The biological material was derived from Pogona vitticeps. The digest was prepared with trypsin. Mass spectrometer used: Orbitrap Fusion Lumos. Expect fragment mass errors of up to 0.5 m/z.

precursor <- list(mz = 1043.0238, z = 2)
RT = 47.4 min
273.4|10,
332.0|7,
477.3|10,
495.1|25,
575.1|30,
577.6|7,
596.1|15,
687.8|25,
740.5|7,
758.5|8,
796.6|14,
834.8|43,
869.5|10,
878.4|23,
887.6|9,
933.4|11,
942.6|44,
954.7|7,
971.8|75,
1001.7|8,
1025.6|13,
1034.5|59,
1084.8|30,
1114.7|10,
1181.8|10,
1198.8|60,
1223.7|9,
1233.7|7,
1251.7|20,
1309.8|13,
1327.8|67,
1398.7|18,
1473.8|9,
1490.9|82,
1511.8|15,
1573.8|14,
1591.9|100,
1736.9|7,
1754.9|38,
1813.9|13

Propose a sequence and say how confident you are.
1. SDKYTYENLHFLSSKPR (0.99)

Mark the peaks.
477.3	b4-NH3
577.6	b5-H2O
687.8	y6
740.5	b6-H2O
758.5	b6
796.6	y13^2
834.8	y7
869.5	b7-H2O
878.4	y14^2
887.6	b7
933.4	y15-H2O^2
954.7	y8-NH3
971.8	y8
1001.7	b8
1084.8	y9
1114.7	b9
1181.8	y10-NH3
1198.8	y10
1223.7	a10
1233.7	b10-H2O
1251.7	b10
1309.8	y11-H2O
1327.8	y11
1398.7	b11
1473.8	y12-NH3
1490.9	y12
1511.8	b12
1573.8	y13-H2O
1591.9	y13
1736.9	y14-H2O
1754.9	y14
1813.9	b15

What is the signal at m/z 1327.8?
The peak at m/z 1327.8 comes from y11, that is, the last 11 residues (ENLHFLSSKPR), charge 1+.

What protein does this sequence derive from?
Myozenin-2 (MYOZ2, A0A6J0STT9), residues 68 to 84.